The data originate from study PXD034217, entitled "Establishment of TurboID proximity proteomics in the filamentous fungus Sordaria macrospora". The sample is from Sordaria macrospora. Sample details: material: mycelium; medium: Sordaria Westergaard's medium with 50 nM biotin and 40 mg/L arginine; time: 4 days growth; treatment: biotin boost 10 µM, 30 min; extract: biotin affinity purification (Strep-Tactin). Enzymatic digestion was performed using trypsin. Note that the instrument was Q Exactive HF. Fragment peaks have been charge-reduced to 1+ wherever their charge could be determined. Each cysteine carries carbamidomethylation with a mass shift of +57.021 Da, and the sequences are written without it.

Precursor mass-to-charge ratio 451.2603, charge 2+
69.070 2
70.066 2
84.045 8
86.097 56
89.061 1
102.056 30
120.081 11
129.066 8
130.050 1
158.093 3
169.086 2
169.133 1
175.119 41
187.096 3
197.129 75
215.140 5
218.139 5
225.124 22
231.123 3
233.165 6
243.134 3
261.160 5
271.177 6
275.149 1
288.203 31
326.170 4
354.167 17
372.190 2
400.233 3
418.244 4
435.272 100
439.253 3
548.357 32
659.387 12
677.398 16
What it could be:
#1 [Gln->pyro-Glu]-QIEIFLR, very high
Elemental formula: C43H68N10O11
Theoretical neutral mass: 900.5069 Da
Intensity explained: 93%
Bonds covered: 5 of 6
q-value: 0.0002
Measured neutral mass: 900.506 Da
Residues whose order the peaks leave open: Q1-I2
Labelled peaks: 435.272 (y3+); 197.129 (a2+); 86.097 (imm L/I); 175.119 (y1+); 548.357 (y4+); 288.203 (y2+); 102.056 (imm E); 225.124 (b2+); 354.167 (b3+); 677.398 (y5+); 659.387 (y5-H2O+); 120.081 (imm F); 84.045 (a1+); 271.177 (y2-NH3+); 233.165 (IF-CO internal); 215.140 (IE-CO internal); 261.160 (IF internal); 418.244 (y3-NH3+); 326.170 (a3+); 158.093 (y1-NH3+); 243.134 (IE internal)